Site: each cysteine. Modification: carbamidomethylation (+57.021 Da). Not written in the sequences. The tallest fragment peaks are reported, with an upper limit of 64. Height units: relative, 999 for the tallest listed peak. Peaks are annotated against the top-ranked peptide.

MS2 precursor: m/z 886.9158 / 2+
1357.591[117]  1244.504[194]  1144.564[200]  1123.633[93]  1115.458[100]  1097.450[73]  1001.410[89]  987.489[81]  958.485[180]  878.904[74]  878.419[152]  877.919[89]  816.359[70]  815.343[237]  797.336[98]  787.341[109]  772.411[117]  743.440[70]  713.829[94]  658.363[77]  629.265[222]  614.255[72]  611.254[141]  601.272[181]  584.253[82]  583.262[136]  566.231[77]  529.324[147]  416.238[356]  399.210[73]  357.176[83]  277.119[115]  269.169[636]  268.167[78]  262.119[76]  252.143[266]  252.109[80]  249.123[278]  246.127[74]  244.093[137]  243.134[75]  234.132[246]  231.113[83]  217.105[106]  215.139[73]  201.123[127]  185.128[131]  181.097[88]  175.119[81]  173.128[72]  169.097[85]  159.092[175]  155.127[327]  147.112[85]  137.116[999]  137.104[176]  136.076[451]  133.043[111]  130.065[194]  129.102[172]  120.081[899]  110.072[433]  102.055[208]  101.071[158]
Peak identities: 155.127 [y1 +K[Label:13C(6)15N(2)]], 269.169 [y2 +N], 416.238 [y3 +F], 529.324 [y4 +L], 658.363 [y5 +E], 772.411 [y6 +N], 958.485 [y7 +W], 1144.564 [y8 +W], 277.119 [b2 +EF], 629.265 [b5 +TNH], 815.343 [b6 +W], 1001.410 [b7 +W], 1115.458 [b8 +N], 1244.504 [b9 +E], 1357.591 [b10 +L], 137.116 [y1-H2O], 252.143 [y2-NH3], 399.210 [y3-NH3], 611.254 [b5-H2O], 797.336 [b6-H2O], 1097.450 [b8-H2O], 614.255 [b9-NH3++], 102.055 [a1], 249.123 [a2], 601.272 [a5], 877.919 [precursor-H2O++], 215.139 [internal EL-CO], 243.134 [internal EL], 244.093 [internal NE], 252.109 [internal NH], 262.119 [internal FN], 357.176 [internal NEL], 110.072 [imm. H], 120.081 [imm. F], 159.092 [imm. W], 878.419 [precursor-H2O++ 13C]
Proposed peptide: EFTNHWWNELFNK[Label:13C(6)15N(2)] (0.99)
Mods: a heavy SILAC label on K13; Chemical formula: C78[13C]6H109N19[15N]2O22; Matched intensity: 70%; Backbone bonds with an ion: 9 of 12; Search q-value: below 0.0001; Source protein: G patch domain-containing protein 4 (GPATCH4, Q5T3I0); Protein positions: 59-71; Taxon: Homo sapiens; Neutral mass: 1771.817 Da

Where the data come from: Taxon: Homo sapiens. Sample conditions: strain: HEK293T; material: nuclear extract pull-down; extract: mononucleosome pull-down, in-gel digest; bait: H2AK119ub1 mononucleosome and unmodified H2A mononucleosome mixed. Protein digestion was performed with trypsin. Instrument and fragmentation method: Q Exactive, HCD.